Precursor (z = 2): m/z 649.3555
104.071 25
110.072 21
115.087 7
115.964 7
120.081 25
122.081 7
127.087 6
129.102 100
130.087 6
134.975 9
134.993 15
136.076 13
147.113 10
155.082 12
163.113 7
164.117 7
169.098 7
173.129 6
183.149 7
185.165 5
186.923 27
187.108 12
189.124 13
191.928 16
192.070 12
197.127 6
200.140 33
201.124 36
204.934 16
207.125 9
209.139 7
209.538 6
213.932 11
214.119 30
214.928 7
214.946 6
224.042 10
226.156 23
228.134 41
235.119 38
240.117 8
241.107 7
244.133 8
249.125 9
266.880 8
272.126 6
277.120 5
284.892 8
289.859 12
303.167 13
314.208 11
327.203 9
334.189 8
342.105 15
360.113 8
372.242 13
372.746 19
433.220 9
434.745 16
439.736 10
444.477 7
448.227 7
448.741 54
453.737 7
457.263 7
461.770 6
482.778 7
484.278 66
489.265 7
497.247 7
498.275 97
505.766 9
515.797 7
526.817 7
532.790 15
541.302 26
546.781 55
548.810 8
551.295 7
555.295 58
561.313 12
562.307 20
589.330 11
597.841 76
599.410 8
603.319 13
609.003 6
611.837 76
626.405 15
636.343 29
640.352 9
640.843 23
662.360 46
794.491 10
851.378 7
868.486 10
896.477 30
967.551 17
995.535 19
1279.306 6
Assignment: FERTKPHVNIG (0.99)
Modifications: none
Theoretical neutral mass: 1296.6939 Da
Precursor error: +2.0 ppm
Cleavages seen: 7 of 10
Taxon: Desulfovibrio ferrophilus
Observed mass: 1296.696 Da
Termini: one end was not made by the enzyme
Matched peaks: immonium H at 110.072 | immonium F at 120.081 | y2 at 189.124 | a2 at 249.125 | b2 at 277.120 | y3 at 303.167 | int. TKP at 327.203 | int. PHV at 334.189 | b3 at 433.220 | b7-H2O++ at 439.736 | b7++ at 448.741 | b8-H2O++ at 489.265 | b8++ at 498.275 | b9-NH3++ at 546.781 | b9++ at 555.295 | int. PHVNI at 561.313 | b10-NH3++ at 603.319 | b10++ at 611.837 | y6 at 636.343 | prec-H2O++ at 640.352 | prec-NH3++ at 640.843 | b5 at 662.360 | b7 at 896.477 | a8 at 967.551 | b8 at 995.535

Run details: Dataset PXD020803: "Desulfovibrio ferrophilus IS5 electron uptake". In terms of species, the sample is from Desulfovibrio ferrophilus. Experimental condition: strain: IS5; material: whole cells. The enzyme used for digestion was trypsin. Analysis was carried out on Q Exactive HF.